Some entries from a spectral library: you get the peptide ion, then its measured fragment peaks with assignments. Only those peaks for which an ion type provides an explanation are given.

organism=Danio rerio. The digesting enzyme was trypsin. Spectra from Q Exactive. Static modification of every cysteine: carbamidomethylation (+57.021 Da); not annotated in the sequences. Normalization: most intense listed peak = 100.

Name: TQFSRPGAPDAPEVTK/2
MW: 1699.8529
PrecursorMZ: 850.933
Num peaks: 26
120.080 15 F immonium
129.102 48 y1-H2O
130.086 15 y1-NH3
147.113 36 y1
199.107 14 int. PE-CO
201.123 9 int. VT
227.102 44 int. PE
230.113 50 b2
230.150 21 y2-H2O
248.160 93 y2
326.170 21 int. PEV
347.229 38 y3
427.220 7 int. PEVT
556.267 7 b11-NH3^2
564.775 22 b11^2
573.326 35 y5
620.313 34 b5
644.360 42 y6
842.419 8 precursor-NH3^2
845.430 31 b8
1057.503 100 b10
1081.557 9 y11
1128.542 67 b11
1354.632 42 b13
1453.701 19 b14
1454.705 22 b14 iso1
Chance of being right: 0.99

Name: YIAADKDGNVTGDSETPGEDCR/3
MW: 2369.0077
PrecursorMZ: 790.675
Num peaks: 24
173.128 3 int. VT-CO
175.119 10 y1
201.123 4 int. VT
217.081 4 y3-NH3^2
244.128 4 int. DK
249.159 100 a2
274.102 4 int. TGD
277.154 33 b2
318.124 3 y2-NH3
335.149 64 y2
348.192 7 b3
367.150 13 y6^2
399.150 3 int. PGED
450.177 9 y3
636.241 21 y5
733.291 87 y6
834.340 24 y7
948.440 4 b9
963.378 7 y8
1047.499 3 b10
1050.411 16 y9
1165.445 3 y10
1222.466 19 y11
1323.514 13 y12
Chance of being right: 0.99

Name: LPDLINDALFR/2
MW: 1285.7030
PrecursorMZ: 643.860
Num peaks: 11
120.081 100 F immonium
175.119 13 y1
183.149 11 a2
211.144 8 b2
326.170 30 b3
506.310 12 y4
621.337 7 y5
735.378 26 y6
848.464 18 y7
961.535 10 y8
1076.576 18 y9
Chance of being right: 0.99

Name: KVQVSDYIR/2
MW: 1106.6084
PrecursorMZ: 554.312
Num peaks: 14
84.045 20 Q-NH3 immonium
84.081 100 K-NH3 immonium
86.097 94 L/I immonium
101.071 15 Q immonium
101.108 10 a1
136.076 41 Y immonium
158.092 12 y1-NH3
175.119 22 y1
451.267 13 y3
653.323 13 y5
752.393 15 y6
863.428 8 y7-NH3
880.450 22 y7
979.519 13 y8
Chance of being right: 0.99